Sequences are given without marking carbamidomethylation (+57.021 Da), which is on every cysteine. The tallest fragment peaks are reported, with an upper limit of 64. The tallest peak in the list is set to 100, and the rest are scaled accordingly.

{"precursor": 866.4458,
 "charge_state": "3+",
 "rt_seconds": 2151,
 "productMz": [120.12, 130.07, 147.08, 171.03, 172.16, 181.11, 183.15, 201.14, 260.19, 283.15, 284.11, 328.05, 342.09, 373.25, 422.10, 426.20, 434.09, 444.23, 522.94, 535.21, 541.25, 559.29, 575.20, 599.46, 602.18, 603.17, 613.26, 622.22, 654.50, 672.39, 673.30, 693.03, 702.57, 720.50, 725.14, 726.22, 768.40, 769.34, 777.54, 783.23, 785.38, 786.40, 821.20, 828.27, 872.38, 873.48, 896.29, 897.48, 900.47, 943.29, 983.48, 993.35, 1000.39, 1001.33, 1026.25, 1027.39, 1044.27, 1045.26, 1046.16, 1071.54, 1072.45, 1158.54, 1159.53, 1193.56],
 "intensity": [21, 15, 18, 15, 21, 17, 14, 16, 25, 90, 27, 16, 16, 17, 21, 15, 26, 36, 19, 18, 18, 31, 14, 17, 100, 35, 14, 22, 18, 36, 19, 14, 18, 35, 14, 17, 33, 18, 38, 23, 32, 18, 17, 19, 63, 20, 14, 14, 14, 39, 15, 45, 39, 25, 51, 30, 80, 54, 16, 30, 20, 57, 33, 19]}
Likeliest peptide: (pyro)-QAHGGPAPEDTPGQLSAQSLIDAIIK (99%)
PTMs: cyclisation to pyroglutamate on the N-terminus
Calculated monoisotopic mass: 2596.3133 Da
Protein match: Smrter, isoform G (Smr, M9PGZ8)
Protein positions: 2975-3000
Organism: Drosophila melanogaster
Measured neutral mass: 2596.316 Da
Order not shown by the fragments: Q1-G5, P6-A7, P8-E9, P12-L15
Interpreted peaks: 147.08 = y1 | 260.19 = y2 | 373.25 = y3 | 426.20 = y4-H2O | 434.09 = b5 | 444.23 = y4 | 541.25 = y5-H2O | 559.29 = y5 | 602.18 = b7 | 603.17 = b7 iso1 | 672.39 = y6 | 673.30 = y6 iso1 | 720.50 = b15 2+ | 768.40 = y7-NH3 or y15-H2O 2+ | 777.54 = y15 2+ | 785.38 = y7 | 786.40 = y7 iso1 | 828.27 = b9 | 872.38 = y8 | 873.48 = y8 iso1 | 943.29 = b10 | 983.48 = y9-NH3 | 1000.39 = y9 | 1001.33 = y9 iso1 | 1044.27 = b11 | 1045.26 = b11 iso1 | 1071.54 = y10 | 1072.45 = y10 iso1 | 1158.54 = y11 | 1159.53 = y11 iso1

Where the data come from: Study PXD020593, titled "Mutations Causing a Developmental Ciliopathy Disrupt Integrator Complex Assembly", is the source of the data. The study's record names Drosophila melanogaster and Homo sapiens. Sample conditions: strain: S2. Proteolysis: trypsin. The data come from Orbitrap Fusion. MS2 resolution: low (0.5 m/z tolerance).